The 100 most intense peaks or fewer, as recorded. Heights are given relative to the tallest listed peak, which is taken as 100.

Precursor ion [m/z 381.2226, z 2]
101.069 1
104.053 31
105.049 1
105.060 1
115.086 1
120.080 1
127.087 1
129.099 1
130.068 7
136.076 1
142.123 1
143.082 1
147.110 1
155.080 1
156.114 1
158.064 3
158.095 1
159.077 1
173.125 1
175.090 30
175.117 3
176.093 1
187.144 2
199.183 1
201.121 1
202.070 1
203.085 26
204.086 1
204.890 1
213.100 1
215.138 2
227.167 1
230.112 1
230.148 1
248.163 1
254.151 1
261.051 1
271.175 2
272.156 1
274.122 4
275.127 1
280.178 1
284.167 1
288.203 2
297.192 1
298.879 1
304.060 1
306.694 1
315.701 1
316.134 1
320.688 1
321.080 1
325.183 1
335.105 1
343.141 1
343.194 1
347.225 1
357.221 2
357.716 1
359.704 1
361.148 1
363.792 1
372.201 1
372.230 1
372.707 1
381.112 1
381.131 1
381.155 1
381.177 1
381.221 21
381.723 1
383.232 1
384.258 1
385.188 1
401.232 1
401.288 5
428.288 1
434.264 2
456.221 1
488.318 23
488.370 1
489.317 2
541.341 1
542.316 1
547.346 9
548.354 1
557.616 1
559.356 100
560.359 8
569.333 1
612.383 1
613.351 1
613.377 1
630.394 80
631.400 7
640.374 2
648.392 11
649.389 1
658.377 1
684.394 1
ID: MAASLLR (less likely); alternatively MAASILR (less likely); alternatively MAASLIR (less likely)
These differ only by I and L, which have the same mass.
Labelled peaks under the best match:
104.053,imm. M
115.086,internal AA-CO
143.082,internal AA
158.095,y1-NH3
159.077,internal AS
175.090,a2
175.117,y1
176.093,a2 isotope
201.121,internal SL
203.085,b2
230.112,internal AAS
271.175,y2-NH3
274.122,b3
275.127,b3 isotope
280.178,y5++
288.203,y2
306.694,y6-H2O++
315.701,y6++
343.141,b4-H2O
372.707,p-NH3++
381.221,p++
381.723,p++ isotope
384.258,y3-NH3
401.288,y3
488.318,y4
489.317,y4 isotope
541.341,y5-H2O
559.356,y5
560.359,y5 isotope
612.383,y6-H2O
630.394,y6
631.400,y6 isotope

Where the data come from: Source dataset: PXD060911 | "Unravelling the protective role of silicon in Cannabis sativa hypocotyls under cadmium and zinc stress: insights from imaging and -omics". Organism(s): Cannabis sativa. The study asks how cadmium and zinc stress affect bast fibre formation in young hemp hypocotyls, and whether silicon protects against them. Plants were grown as control, silicon alone, cadmium, cadmium plus silicon, zinc, and zinc plus silicon, with 4 biological replicates each. Hypocotyl cell wall proteins were extracted in fractions and analysed by proteomics alongside microscopy. Sample conditions: material: hypocotyl; treatment: cadmium + silicon. Protein cleavage by trypsin. The spectra come from TripleTOF 6600, and fragmentation was by CID.